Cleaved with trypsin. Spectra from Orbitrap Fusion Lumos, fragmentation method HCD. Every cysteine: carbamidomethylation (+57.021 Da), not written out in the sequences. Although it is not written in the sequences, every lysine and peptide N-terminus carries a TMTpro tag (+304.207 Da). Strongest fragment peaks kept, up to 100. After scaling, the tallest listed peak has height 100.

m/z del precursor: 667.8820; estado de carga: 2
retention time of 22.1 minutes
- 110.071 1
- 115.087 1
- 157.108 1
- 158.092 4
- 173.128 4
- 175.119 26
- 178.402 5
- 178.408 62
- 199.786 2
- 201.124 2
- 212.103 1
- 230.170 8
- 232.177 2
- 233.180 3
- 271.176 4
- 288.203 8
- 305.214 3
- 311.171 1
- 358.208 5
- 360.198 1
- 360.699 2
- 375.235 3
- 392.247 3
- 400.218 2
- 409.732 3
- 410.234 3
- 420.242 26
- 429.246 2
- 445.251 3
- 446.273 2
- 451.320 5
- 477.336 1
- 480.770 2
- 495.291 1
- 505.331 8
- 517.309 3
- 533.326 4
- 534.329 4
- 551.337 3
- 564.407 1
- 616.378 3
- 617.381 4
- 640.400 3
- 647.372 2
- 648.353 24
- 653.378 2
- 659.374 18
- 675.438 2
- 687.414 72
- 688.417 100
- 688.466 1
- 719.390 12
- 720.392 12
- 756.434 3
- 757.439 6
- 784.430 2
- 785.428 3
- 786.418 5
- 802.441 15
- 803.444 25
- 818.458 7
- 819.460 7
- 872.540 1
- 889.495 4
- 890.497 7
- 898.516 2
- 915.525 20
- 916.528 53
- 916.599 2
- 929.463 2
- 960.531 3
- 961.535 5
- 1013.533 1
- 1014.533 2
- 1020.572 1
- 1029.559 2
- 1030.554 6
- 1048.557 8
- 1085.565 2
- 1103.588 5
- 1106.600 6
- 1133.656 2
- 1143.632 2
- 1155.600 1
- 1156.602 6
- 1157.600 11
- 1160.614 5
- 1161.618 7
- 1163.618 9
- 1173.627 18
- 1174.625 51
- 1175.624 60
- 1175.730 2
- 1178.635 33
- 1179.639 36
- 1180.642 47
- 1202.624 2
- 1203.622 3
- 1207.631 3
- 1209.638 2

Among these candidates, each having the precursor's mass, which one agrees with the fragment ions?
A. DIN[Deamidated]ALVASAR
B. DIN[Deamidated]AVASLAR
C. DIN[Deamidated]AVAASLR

C, DIN[Deamidated]AVAASLR.

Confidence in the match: high, 99%
Ion assignments:
mz,ion
175.119,y1
288.203,y2
375.235,y3
446.273,y4
517.309,y5
616.378,y6
687.414,y7
802.441,y8
915.525,y9
420.242,b1
533.326,b2
648.353,b3
719.390,b4
818.458,b5
889.495,b6
960.531,b7
157.108,y1-H2O
158.092,y1-NH3
271.176,y2-NH3
358.208,y3-NH3
429.246,y4-NH3
784.430,y8-H2O
1029.559,b8-H2O
392.247,a1
505.331,a2
659.374,p-NH3^2
305.214,cleaved tag
819.460,b5+i